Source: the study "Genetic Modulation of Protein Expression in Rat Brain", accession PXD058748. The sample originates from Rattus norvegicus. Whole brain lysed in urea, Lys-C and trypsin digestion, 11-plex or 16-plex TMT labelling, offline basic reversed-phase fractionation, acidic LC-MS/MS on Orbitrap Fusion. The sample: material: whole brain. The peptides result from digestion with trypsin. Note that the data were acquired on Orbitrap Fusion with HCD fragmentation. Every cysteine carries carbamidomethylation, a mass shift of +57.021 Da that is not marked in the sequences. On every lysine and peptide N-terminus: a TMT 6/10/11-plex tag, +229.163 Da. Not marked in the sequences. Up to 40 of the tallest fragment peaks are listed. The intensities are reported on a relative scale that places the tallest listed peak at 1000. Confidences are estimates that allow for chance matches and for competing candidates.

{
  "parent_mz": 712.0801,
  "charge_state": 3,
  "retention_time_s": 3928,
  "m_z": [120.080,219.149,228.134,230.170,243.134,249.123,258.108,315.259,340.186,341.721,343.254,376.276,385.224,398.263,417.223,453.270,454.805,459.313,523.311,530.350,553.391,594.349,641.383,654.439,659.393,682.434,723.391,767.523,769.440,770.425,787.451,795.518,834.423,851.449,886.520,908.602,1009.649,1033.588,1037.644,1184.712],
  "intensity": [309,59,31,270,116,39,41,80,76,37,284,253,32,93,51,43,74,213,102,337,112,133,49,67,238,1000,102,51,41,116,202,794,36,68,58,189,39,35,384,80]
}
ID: LPLEILEFVQEAM[Oxidation]K [99%]
Modified residues: oxidation on M13
Elemental formula: C93[13C]8H166N18[15N]2O27S
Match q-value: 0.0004
Protein's organism: Rattus norvegicus
Fragment matches:
- imm F, 120.080
- internal VQ, 228.134
- intact tag, 230.170
- internal LE, 243.134
- internal QE, 258.108
- a(1), 315.259
- internal PLE, 340.186
- b(1), 343.254
- y(1), 376.276
- y(5)-H2O(2+), 417.223
- internal PLEI, 453.270
- y(2)-CH4SO, 459.313
- y(2), 523.311
- y(3)-CH4SO, 530.350
- b(3), 553.391
- y(3), 594.349
- a(4), 654.439
- y(4)-CH4SO, 659.393
- b(4), 682.434
- y(4), 723.391
- a(5), 767.523
- y(5)-CH4SO, 787.451
- b(5), 795.518
- y(5)-NH3, 834.423
- y(5), 851.449
- y(6)-CH4SO, 886.520
- b(6), 908.602
- a(7), 1009.649
- y(7)-CH4SO, 1033.588
- b(7), 1037.644
- b(8), 1184.712